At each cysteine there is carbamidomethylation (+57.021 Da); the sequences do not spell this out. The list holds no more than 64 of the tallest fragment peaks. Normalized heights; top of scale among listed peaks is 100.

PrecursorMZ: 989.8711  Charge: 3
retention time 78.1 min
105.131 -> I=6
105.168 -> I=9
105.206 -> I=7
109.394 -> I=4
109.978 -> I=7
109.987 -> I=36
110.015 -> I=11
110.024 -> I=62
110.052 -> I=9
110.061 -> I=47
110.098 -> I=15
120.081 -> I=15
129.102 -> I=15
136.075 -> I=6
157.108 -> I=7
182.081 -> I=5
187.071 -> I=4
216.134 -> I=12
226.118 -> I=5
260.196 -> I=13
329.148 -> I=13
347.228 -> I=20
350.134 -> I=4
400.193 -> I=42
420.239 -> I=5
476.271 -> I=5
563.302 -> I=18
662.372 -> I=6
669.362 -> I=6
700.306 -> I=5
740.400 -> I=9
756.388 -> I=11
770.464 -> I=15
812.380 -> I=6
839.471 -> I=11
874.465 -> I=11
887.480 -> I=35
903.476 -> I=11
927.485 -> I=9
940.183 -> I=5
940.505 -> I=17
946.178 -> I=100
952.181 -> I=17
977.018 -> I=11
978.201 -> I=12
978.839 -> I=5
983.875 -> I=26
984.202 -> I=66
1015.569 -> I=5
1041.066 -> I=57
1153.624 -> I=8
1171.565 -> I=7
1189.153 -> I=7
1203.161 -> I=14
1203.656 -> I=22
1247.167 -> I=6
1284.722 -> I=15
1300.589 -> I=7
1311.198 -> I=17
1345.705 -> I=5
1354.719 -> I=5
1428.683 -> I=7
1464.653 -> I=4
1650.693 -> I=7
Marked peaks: y2 +KL at 260.20; y3 +S at 347.23; y4 +E at 476.27; y5 +S at 563.30; y6 +V at 662.37; y8 +PQ at 887.48; y9 +K at 1015.57; y14++ at 770.46; y24++ at 1284.72; b3 +RQD at 400.19; b6 +GVL at 669.36; b7 +A at 740.40; b8 +V at 839.47; b8++ at 420.24; b13 at 1428.68; b17++ at 927.49; b18++ +V at 977.02; b19++ +K at 1041.07; b21++ +PQ at 1153.62; b22++ +V at 1203.16; b24++ +SE at 1311.20; b25++ +S at 1354.72; b25-H2O++ at 1345.71; p-H2O+++ at 983.88; p-NH3+++ at 984.20; int(EG) at 187.07; int(SK) at 216.13; int(PQ) at 226.12; b22++ isotope at 1203.66
Proposed peptides: {"RQDGVLAVTCAQEGVIRVKPQVSESKL": "99%"}
Mods: only the fixed ones
Chemical formula: C126H219N39O41S
Theoretical neutral mass: 2966.5971 Da
Precursor mass error: -1.9 ppm
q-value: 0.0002
From protein: Acyl-coenzyme A thioesterase 8 (ACOT8, O14734)
Location: 293-319
Organism: Homo sapiens
Order not fixed by the main ion series: R1-D3, G4-L6, T9-E13, G14-R17, P20-Q21, K26-L27

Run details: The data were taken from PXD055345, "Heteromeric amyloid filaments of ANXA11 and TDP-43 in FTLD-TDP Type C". Species of origin: Homo sapiens. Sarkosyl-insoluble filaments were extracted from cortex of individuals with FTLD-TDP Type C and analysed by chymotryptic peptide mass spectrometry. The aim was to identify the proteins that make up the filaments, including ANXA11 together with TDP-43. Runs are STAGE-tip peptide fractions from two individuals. The sample: material: prefrontal cortex, sarkosyl-insoluble filament extract; clinical group: FTLD-TDP type C; extract: sarkosyl-insoluble, chymotrypsin digest; fraction: 1. Protease: chymotrypsin. Acquisition: HCD on Q Exactive Plus.